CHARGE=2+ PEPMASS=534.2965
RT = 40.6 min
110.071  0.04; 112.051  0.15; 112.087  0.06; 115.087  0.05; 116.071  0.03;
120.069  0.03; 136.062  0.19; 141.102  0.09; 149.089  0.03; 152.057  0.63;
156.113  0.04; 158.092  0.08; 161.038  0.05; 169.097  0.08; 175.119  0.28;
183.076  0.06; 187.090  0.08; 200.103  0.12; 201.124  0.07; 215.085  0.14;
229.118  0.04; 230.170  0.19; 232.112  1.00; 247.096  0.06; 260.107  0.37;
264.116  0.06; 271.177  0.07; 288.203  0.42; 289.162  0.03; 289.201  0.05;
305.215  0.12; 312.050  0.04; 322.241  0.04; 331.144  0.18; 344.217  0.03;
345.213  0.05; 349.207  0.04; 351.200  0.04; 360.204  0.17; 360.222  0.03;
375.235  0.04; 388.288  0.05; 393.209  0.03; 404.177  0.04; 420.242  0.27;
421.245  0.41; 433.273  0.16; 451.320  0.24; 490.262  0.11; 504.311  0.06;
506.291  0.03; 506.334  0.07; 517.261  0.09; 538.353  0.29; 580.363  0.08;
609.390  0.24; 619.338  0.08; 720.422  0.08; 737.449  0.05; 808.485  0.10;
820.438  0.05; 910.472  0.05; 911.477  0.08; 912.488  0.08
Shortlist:
1. C[+57.0215]VAQASK[+304.2071] | 0.99
Molecular formula: C38[13C]7H79N11[15N]2O14S | Intensity explained: 33% | Cleavages seen: 5 of 6 | Species: Homo sapiens | Precursor neutral mass: 1066.578 Da | Order taken from the database: C1-V2
Peaks accounted for: a2 = 232.11; b2 = 260.11; intact tag = 305.22; b3 = 331.14; y4-H2O(2+) = 360.22; y1 = 451.32; y2 = 538.35; y3 = 609.39; y4-NH3 = 720.42; y4 = 737.45; y5 = 808.49

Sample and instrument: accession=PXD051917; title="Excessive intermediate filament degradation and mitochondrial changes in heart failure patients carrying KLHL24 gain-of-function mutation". The sample was prepared from Homo sapiens. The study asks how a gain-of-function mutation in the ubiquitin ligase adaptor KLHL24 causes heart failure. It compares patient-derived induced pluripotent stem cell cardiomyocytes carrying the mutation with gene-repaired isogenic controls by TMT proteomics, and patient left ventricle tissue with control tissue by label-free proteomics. Enzyme: trypsin. Spectra were acquired by HCD fragmentation; the instrument was Orbitrap Exploris 480.